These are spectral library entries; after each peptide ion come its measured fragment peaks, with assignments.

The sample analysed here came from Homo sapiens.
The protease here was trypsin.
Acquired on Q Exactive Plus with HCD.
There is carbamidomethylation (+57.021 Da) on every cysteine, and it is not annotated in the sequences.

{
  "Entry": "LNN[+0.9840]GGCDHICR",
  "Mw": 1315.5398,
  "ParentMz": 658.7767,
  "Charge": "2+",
  "x": [110.072, 129.102, 130.086, 147.113, 175.119, 183.113, 200.139, 211.107, 212.140, 213.087, 228.134, 230.150, 231.103, 231.124, 234.145, 314.133, 335.150, 345.172, 349.197, 363.184, 367.208, 371.156, 430.680, 446.224, 448.235, 456.246, 459.190, 476.267, 487.700, 522.208, 535.788, 536.206, 536.702, 544.796, 545.215, 584.719, 585.294, 585.709, 589.343, 593.230, 593.724, 602.235, 607.719, 607.836, 613.338, 614.350, 623.364, 623.854, 640.292, 642.864, 650.263, 700.317, 718.387, 726.404, 841.332, 860.346, 917.369, 951.525, 974.386, 1043.418, 1072.389, 1088.573, 1089.418, 1203.454],
  "height": [353, 354, 56, 46, 232, 277, 128, 165, 56, 95, 189, 153, 40, 355, 180, 104, 445, 53, 201, 38, 150, 61, 98, 40, 217, 107, 222, 227, 999, 47, 163, 43, 158, 377, 651, 62, 400, 35, 106, 108, 351, 360, 109, 140, 41, 138, 298, 154, 60, 549, 210, 107, 46, 37, 37, 51, 155, 676, 256, 54, 101, 54, 528, 109],
  "ann": ["imm. H", "", "", "", "y1", "", "a2", "b2-NH3", "", "", "b2", "", "", "", "", "", "y2", "", "", "", "", "", "y6²⁺", "", "y3", "", "y7²⁺", "", "y8²⁺", "", "", "y9-H2O²⁺", "y9-NH3²⁺", "", "y9²⁺", "", "y4", "", "", "y10-H2O²⁺", "y10-NH3²⁺", "y10²⁺", "", "", "", "", "", "", "", "", "p-NH3²⁺", "y5", "", "", "", "y6", "y7", "", "y8", "", "y9-NH3", "", "y9", "y10"]
}
Chance of being right: 0.99

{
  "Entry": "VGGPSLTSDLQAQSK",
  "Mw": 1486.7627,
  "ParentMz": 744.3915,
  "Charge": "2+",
  "x": [101.072, 110.072, 115.087, 120.081, 129.066, 129.103, 130.086, 133.043, 136.075, 147.113, 155.082, 157.061, 157.097, 175.119, 185.093, 203.067, 212.104, 214.119, 215.138, 215.615, 226.119, 227.104, 228.134, 230.114, 234.145, 242.150, 244.129, 254.149, 258.091, 262.141, 281.125, 299.135, 314.515, 344.195, 362.204, 380.193, 390.145, 394.211, 412.147, 412.219, 432.250, 433.240, 487.199, 556.267, 628.827, 637.832, 674.381, 726.330, 735.379, 738.019, 764.362, 786.433, 787.421, 789.412, 797.413, 876.445, 977.486, 992.483, 1016.526, 1040.510, 1054.506, 1090.563, 1177.606, 1244.609],
  "height": [87, 498, 111, 137, 89, 715, 140, 145, 304, 257, 110, 74, 127, 365, 97, 138, 76, 129, 92, 73, 90, 90, 74, 330, 324, 88, 97, 102, 340, 102, 102, 128, 76, 94, 105, 121, 87, 121, 112, 94, 92, 349, 135, 77, 90, 363, 334, 88, 110, 94, 299, 537, 83, 80, 94, 613, 999, 129, 506, 110, 107, 394, 273, 122],
  "ann": ["imm. Q", "", "", "", "", "a2", "y1-NH3", "", "", "y1", "int(GP)", "", "b2", "", "int(PS)", "int(SD)", "int(GGP)", "b3", "int(LT)", "", "", "", "", "", "y2", "int(LQ)", "", "", "", "", "", "int(GGPS)", "", "y3-H2O", "y3", "b5-H2O", "", "", "", "", "", "y4", "", "", "y12-H2O²⁺", "y12²⁺", "y6", "", "p-H2O²⁺", "", "", "", "", "y7", "", "y8", "y9", "", "", "", "", "y10", "y11", ""]
}
Chance of being right: 0.99